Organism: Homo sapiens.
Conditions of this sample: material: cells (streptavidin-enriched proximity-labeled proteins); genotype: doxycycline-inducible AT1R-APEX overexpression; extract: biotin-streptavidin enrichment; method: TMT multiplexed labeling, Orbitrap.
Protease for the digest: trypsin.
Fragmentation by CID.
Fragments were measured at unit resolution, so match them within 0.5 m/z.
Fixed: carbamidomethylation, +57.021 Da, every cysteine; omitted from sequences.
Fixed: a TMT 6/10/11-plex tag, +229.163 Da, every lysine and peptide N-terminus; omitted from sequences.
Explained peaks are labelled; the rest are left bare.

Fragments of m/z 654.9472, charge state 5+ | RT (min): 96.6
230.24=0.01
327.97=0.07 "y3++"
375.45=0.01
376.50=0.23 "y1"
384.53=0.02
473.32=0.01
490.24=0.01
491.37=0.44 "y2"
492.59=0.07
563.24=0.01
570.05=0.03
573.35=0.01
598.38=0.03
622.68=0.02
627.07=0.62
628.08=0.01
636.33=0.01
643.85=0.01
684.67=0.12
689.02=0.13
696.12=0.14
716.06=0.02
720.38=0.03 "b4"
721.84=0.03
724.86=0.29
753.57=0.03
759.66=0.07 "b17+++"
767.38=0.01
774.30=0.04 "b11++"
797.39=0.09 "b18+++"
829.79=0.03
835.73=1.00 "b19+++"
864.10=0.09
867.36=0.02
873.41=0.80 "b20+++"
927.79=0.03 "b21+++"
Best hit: DLDFLHSVFQDQHLHTLLDLYDK (prob. 98%)
Chemical formula: C145[13C]8H230N34[15N]2O43
Calculated monoisotopic mass: 3269.7127 Da
Mass error: -4.0 ppm
Matched intensity: 61%
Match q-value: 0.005
Protein match: Peripheral plasma membrane protein CASK (CASK, O14936)
Position in protein: 367-389